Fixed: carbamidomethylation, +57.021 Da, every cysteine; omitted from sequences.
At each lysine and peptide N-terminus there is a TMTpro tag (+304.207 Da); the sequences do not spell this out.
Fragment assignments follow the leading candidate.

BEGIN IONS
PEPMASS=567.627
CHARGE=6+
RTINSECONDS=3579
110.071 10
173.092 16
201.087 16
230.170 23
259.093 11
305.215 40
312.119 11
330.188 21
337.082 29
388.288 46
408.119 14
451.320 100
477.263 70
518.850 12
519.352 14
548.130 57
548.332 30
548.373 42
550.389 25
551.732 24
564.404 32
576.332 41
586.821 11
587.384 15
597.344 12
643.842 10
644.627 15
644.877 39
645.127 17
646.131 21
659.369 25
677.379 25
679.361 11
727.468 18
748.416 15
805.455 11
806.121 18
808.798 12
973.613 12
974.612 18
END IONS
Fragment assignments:
| m/z | ion |
|---|---|
| 451.320 | y1 +K |
| 550.389 | y2 +V |
| 586.821 | y8++ |
| 643.842 | y9++ +N |
| 679.361 | y10++ +A |
| 597.344 | y11+++ +K |
| 477.263 | b2 +GD |
| 576.332 | b3 +V |
| 677.379 | b4 +T |
| 748.416 | b5 +A |
| 659.369 | b4-H2O |
| 548.332 | a3 |
| 110.071 | immonium H |
| 305.215 | whole tag |
Shortlist:
#1 GDVTAEEAAGAS[Phospho]PAKANGQENGHVK | 0.90
Modified residues: phosphorylation on S12; Formula: C122[13C]21H234N35[15N]6O51P; Monoisotopic mass: 3399.7242 Da; Intensity explained: 43%; Bond coverage: 10 of 24; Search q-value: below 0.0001; Order not shown by the fragments: G1-D2, E6-A14, G18-H23

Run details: Species: Homo sapiens. Digestion was done with trypsin. Which instrument and fragmentation? Orbitrap Fusion Lumos and HCD.